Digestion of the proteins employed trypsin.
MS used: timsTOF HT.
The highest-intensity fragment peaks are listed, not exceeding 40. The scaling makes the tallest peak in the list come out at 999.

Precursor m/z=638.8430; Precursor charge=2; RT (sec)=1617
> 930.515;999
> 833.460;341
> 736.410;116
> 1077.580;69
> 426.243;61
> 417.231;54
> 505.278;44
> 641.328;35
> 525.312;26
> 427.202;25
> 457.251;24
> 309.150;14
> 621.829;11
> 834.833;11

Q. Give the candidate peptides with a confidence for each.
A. QAFPPPNVPGPR, 99%

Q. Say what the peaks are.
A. {"417.231": "y8++", "426.243": "y4", "427.202": "b4-NH3", "457.251": "y9-NH3++", "505.278": "int(PPPNV)", "525.312": "y5", "736.410": "y7", "833.460": "y8", "930.515": "y9", "1077.580": "y10"}

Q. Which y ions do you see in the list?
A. y4, y5, y7, y8, y9 and y10.

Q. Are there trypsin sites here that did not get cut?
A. None.

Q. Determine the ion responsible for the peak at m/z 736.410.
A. The ion y7 accounts for m/z 736.410: the last 7 residues (PNVPGPR), charge 1+.

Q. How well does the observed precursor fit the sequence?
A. Theoretical m/z = 638.8435, thus error = -0.7 ppm.